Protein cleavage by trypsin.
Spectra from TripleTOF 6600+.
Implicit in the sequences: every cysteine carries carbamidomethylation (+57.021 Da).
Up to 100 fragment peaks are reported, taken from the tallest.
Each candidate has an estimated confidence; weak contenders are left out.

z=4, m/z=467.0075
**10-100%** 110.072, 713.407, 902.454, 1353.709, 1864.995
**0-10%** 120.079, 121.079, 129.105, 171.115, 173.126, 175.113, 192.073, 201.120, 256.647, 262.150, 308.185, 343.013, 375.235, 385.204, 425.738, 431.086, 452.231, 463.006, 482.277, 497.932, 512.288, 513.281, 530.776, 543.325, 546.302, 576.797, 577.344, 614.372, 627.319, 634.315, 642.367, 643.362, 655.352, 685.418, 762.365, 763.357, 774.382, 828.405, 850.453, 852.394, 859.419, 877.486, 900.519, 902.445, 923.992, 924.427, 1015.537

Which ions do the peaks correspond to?
110.072 is H immonium; 120.079 is F immonium; 171.115 is b3^2+; 256.647 is y4^2+; 262.150 is y2; 375.235 is y3; 425.738 is b8^2+; 482.277 is b9^2+; 512.288 is y4; 546.302 is b11^2+; 576.797 is y10^2+; 614.372 is a6; 627.319 is y5; 642.367 is b6; 713.407 is b7; 774.382 is y6; 828.405 is y7-NH3; 850.453 is b8; 902.445 is y8; 1015.537 is y9; 1353.709 is b13

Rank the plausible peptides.
IRAPGFAHLGAFDHISR
Reliability: fairly confident
Other contenders: none found

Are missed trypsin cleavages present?
1; cleavage was missed after R2.